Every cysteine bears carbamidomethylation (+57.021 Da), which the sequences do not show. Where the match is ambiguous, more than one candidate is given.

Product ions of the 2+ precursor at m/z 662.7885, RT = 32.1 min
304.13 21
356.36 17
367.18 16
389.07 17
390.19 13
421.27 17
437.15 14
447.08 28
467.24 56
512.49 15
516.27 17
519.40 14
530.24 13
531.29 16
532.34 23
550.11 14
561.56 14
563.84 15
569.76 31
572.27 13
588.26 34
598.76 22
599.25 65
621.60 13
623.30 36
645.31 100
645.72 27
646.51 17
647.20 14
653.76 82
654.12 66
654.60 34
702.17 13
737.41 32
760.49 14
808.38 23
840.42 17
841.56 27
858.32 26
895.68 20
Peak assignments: 304.13 -> y2; 467.24 -> y3; 623.30 -> y5; 737.41 -> y6; 808.38 -> y7; 599.25 -> y11++; 588.26 -> b7; 702.17 -> b8; 858.32 -> b10; 840.42 -> b10-H2O; 653.76 -> precursor-H2O++
Possible sequences:
  GAADDSANGVYER (99%)
Modifications: none; Molecular formula: C53H81N17O23; Calculated monoisotopic mass: 1323.5691 Da; Share of listed intensity explained: 38%; Bonds covered: 6 of 12; Source protein: Uncharacterized protein (AB1Y20_013791, A0AB34IGJ3); Position in protein: 96-108; Organism: Prymnesium parvum; Order not fixed by the main ion series: G1-A2, A3-S6, G9-V10, E12-R13

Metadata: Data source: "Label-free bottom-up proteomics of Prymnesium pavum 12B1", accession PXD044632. The biological material was derived from Prymnesium parvum. Conditions of this sample: strain: 12B1; material: lyophilized cell pellet; extract: tryptic peptides (urea/SDS lysate). Proteins were proteolysed with trypsin. The instrument was Orbitrap Fusion, and the fragmentation method was CID. MS2 resolution: low (0.5 m/z tolerance).